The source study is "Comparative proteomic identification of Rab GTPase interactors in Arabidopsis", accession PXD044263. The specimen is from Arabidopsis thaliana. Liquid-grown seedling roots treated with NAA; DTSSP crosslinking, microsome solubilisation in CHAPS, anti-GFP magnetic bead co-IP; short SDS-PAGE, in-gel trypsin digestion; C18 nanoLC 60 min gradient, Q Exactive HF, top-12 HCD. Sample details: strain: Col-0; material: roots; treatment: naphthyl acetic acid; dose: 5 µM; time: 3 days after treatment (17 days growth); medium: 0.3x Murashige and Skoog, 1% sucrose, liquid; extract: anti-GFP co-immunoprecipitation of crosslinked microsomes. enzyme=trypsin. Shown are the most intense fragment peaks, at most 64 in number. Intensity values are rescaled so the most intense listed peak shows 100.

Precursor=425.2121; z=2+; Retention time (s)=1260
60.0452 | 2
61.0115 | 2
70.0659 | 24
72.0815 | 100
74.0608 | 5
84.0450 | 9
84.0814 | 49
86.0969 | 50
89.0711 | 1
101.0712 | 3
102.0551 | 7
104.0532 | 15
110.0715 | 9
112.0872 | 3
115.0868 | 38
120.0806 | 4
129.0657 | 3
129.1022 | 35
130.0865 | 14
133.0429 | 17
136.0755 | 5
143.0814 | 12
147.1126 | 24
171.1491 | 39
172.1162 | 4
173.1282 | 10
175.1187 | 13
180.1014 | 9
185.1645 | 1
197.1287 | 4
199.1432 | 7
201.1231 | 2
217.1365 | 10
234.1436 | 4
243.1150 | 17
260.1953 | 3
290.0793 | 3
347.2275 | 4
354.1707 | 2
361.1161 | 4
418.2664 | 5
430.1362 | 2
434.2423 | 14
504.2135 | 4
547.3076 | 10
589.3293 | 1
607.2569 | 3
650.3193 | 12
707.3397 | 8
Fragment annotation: 147.1126 y_1, 260.1953 y_2, 347.2275 y_3, 418.2664 y_4, 547.3076 y_5, 707.3397 y_6, 354.1707 y_6 2+, 143.0814 b_2, 129.1022 y_1-H2O, 130.0865 y_1-NH3, 201.1231 y_4-NH3 2+, 115.0868 a_2, 361.1161 int(AC[Carbamidomethyl]E), 60.0452 immonium S, 84.0450 immonium E-H2O, 84.0814 immonium K-NH3, 86.0969 immonium L/I, 102.0551 immonium E, 133.0429 immonium C(cam)
Match: AAC[Carbamidomethyl]EASLK (high, 99%)
Modified residues: carbamidomethylation on C3 | Backbone bonds with an ion: 6 of 7 | Stretches of unproven order: none